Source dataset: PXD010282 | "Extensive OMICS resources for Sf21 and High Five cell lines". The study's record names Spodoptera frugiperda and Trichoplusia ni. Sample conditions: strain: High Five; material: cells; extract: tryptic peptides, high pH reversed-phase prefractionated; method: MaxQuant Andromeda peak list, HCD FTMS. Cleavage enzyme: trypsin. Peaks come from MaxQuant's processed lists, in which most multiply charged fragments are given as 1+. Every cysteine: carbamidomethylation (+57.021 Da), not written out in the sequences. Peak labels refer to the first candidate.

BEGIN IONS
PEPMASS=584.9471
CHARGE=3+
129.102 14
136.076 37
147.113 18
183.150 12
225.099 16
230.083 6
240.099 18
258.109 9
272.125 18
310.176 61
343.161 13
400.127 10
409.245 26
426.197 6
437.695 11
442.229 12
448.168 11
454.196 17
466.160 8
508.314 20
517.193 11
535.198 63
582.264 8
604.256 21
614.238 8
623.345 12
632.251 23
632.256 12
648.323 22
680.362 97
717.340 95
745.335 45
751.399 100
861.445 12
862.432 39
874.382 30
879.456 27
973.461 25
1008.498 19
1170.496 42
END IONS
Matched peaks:
y1 +K: 147.113
y2 +Y: 310.176
y3 +V: 409.245
y4 +V: 508.314
y5 +D: 623.345
y6 +G: 680.362
y7 +A: 751.399
y8 +Q: 879.456
y9 +E: 1008.498
b3 +YM[Oxidation]H: 448.168
b4 +S: 535.198
b5 +P: 632.251
b6 +I: 745.335
b7 +E: 874.382
b7²⁺: 437.695
y1-H2O: 129.102
y8-H2O: 861.445
y8-NH3: 862.432
b4-H2O: 517.193
b5-H2O: 614.238
a5: 604.256
a6: 717.340
internal HS: 225.099
internal EQ-H2O: 240.099
internal EQ: 258.109
internal GDV: 272.125
internal AGDV: 343.161
internal IEQA: 442.229
Imm-Y: 136.076
Top hit: YM[Oxidation]HSPIEQAGDVVYK [high]
Mods: oxidation on M2 | Elemental formula: C78H117N19O25S | Monoisotopic mass: 1751.8189 Da | Precursor mass error: +0.3 ppm | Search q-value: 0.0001 | Protein match: Nuclear pore complex protein Nup133 (LOC113492995, A0A7E5VE26) | Organism: Trichoplusia ni | Measured neutral mass: 1751.819 Da | Stretches of unproven order: Y1-H3